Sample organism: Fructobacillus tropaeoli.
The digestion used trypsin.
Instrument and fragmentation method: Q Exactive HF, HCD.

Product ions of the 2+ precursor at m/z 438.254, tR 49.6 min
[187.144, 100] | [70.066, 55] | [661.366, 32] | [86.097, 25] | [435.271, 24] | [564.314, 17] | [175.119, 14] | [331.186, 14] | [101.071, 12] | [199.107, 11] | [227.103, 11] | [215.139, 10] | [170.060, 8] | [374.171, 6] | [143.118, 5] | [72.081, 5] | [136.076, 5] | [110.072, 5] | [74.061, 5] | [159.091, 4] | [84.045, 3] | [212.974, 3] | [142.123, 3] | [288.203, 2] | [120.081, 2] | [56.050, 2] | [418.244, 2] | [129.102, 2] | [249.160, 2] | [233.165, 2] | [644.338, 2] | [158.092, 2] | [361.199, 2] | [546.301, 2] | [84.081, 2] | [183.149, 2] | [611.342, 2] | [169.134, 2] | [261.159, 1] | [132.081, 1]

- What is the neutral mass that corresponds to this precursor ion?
  First m/z − 1.00728, then × 2: 874.493 Da.

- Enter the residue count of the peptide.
  7 residues.

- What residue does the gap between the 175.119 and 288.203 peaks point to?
  The residue matching the gap of 113.084 is leucine or isoleucine (L/I), residue mass 113.084.

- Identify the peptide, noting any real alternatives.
  TLPEFLR [firm]

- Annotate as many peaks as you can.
  187.144: a2, 70.066: immonium P, 661.366: y5, 86.097: immonium L/I, 435.271: y3, 564.314: y4, 175.119: y1, 331.186: y5^2, 199.107: PE-CO internal, 227.103: PE internal, 215.139: b2, 374.171: PEF internal, 74.061: a1, 84.045: immonium E-H2O, 288.203: y2, 120.081: immonium F, 418.244: y3-NH3, 233.165: FL-CO internal, 644.338: y5-NH3, 158.092: y1-NH3, 546.301: y4-H2O, 261.159: FL internal

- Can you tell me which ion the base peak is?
  That peak, m/z 187.144, is a2: the first 2 residues (TL), charge 1+, minus CO.

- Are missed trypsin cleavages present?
  None present.

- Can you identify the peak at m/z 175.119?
  mz=175.119; ion=y1; description=the last residue (R), charge 1+